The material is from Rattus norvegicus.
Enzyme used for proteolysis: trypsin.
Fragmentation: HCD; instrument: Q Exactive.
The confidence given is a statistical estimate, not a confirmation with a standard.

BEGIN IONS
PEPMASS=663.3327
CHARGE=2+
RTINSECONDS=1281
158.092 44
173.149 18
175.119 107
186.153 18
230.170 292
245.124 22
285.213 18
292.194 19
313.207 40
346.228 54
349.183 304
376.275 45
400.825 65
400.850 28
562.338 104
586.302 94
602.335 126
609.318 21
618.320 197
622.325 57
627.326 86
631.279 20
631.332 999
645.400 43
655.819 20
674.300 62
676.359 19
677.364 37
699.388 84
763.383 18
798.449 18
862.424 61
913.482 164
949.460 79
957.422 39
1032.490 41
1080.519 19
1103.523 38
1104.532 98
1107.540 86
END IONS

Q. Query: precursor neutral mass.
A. Neutral mass = 2 × (m/z − 1.00728) = 1324.651 Da.

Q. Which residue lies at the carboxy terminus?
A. Arginine, symbol R.

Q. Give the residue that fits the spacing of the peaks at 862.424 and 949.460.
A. The residue matching the gap of 87.036 is serine (S), residue mass 87.032.

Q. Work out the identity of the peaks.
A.
y1-NH3: 158.092
y1: 175.119
tag ion: 230.170
y2-NH3: 245.124
y3: 349.183
b4-CH4SO: 586.302
precursor-CH4SO++: 631.332
y6: 676.359
b5-CH4SO: 699.388
b5: 763.383
b6-CH4SO: 798.449
y8: 862.424
b7-CH4SO: 913.482
y9: 949.460

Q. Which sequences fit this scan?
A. {"[+229.1629]-M[+15.9949]SGEIVDSSR": "confident"}

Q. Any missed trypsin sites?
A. Zero.

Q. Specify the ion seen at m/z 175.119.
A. Identity of m/z 175.119: y1 - the last residue (R), charge 1+.

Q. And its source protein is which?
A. Marker of proliferation Ki-67 (Mki67, D4A0Y6), residues 2401 to 2410.

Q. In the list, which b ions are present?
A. b5.